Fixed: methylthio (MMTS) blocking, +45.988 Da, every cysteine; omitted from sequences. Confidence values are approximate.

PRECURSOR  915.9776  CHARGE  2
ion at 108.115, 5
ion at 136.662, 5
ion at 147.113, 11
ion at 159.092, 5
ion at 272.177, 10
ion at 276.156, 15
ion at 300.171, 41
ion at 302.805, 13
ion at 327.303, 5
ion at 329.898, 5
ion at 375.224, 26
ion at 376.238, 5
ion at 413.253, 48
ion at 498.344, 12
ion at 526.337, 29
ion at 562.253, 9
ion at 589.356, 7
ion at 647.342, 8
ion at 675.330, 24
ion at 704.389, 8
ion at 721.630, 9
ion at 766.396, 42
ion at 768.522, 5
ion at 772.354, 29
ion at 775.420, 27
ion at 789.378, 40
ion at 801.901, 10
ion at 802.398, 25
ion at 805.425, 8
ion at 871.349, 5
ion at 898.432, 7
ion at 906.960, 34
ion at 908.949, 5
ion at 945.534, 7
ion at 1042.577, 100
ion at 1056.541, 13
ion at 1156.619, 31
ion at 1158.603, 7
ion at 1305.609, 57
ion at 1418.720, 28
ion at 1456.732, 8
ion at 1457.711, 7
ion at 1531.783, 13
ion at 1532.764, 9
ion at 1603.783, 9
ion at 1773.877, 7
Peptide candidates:
#1 WLLLCNPGLADTIVEK, confident, 99%
PTMs: only the fixed ones; Theoretical neutral mass: 1829.9420 Da; Precursor error: -0.7 ppm; Share of listed intensity explained: 73%; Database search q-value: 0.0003; Precursor neutral mass: 1829.941 Da; Order not shown by the fragments: W1-L2, G8-L9, T12-I13
Peak annotations: y1 147.113 | W immonium 159.092 | a2 272.177 | y2 276.156 | b2 300.171 | y3 375.224 | b3 413.253 | a4 498.344 | b4 526.337 | y5 589.356 | a5 647.342 | b5 675.330 | y6 704.389 | y14²⁺ 766.396 | b6-NH3 772.354 | y7 775.420 | b6 789.378 | y9 945.534 | y10 1042.577 | b9 1056.541 | y11 1156.619 | y12 1305.609 | b13 1456.732 | y14 1531.783

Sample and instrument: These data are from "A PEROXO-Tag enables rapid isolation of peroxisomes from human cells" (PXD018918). Species of origin: Homo sapiens. The study introduces a peroxisome-targeted 3XHA epitope tag (PEROXO-Tag) and an anti-HA immunoprecipitation workflow for rapid isolation of peroxisomes from HEK293T cells, characterised by proteomics. The sample: strain: HEK293T; material: whole-cell lysate; extract: none (whole-cell digest); pool: Control-PEROXO and HA-PEROXO cells combined, high pH fractionated. Digest: trypsin. Acquired on Q Exactive HF-X.